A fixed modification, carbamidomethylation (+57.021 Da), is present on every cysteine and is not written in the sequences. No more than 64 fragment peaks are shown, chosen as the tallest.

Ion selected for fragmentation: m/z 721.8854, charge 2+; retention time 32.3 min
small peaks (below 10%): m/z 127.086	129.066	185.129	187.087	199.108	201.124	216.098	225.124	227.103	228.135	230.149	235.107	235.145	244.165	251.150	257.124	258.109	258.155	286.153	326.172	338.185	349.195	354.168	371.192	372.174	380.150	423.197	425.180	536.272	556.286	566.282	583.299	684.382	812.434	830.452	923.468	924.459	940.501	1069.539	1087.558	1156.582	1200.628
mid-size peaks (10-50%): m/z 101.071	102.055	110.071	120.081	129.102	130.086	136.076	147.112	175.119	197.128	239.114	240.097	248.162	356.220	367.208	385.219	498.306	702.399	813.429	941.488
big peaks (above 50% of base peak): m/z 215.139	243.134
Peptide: LELEQQGFIHTK
ID confidence: near certain
PTMs: none | Formula: C65H103N17O20 | Precursor mass error: -0.2 ppm | Share of listed intensity explained: 73% | Neutral mass: 1441.756 Da
Identified fragments:
mz,ion
243.134,b2
215.139,a2
385.219,y3
129.102,y1-H2O
110.071,Imm-H
702.399,y6
367.208,y3-H2O
147.112,y1
239.114,internal HT
813.429,y7-NH3
248.162,y2
240.097,internal EQ-H2O
941.488,y8-NH3
130.086,y1-NH3
498.306,y4
101.071,Imm-Q
102.055,Imm-E
120.081,Imm-F
356.220,b3
1087.558,y9
1200.628,y10
225.124,b2-H2O
257.124,internal QQ
251.150,internal IH
830.452,y7
371.192,internal LEQ
812.434,y7-H2O
684.382,y6-H2O
1069.539,y9-H2O
230.149,y2-H2O
940.501,y8-H2O
258.109,internal EQ
372.174,internal ELE
354.168,internal ELE-H2O

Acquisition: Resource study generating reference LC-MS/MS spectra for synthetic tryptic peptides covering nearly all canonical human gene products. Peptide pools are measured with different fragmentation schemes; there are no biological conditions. Sample conditions: run type: standard. Fragmentation used: HCD. No biological sample was used; the peptides were synthesised.